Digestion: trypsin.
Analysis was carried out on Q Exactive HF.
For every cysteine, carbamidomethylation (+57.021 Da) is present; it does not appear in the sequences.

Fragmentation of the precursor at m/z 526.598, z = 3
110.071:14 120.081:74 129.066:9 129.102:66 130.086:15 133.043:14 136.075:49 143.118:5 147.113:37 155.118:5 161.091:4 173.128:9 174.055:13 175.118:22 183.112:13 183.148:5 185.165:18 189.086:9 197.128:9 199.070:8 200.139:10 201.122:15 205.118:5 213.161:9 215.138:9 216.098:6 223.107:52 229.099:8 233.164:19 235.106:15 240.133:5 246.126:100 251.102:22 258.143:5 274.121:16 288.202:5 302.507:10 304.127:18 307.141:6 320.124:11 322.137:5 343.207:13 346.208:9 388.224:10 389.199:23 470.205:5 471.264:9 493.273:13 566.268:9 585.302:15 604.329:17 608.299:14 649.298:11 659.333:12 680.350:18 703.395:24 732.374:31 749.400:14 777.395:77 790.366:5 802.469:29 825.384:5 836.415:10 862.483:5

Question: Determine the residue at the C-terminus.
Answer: Lysine (K)

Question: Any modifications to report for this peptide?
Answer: Negative.

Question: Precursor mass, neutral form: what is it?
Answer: Take the m/z, subtract 1.00728, multiply what remains by 3, and you get 1576.772 Da.

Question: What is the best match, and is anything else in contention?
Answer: NEQLEKDIDFAQK
P(correct): 99%

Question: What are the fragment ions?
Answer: F immonium (120.081), y1-H2O (129.102), y1-NH3 (130.086), y1 (147.113), a2 (216.098), y2-NH3 (258.143), y3 (346.208), y4 (493.273), y5 (608.299), y11-NH3 2+ (659.333), y12 2+ (732.374), y7 (836.415)

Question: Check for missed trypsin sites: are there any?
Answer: 1 altogether: after K6.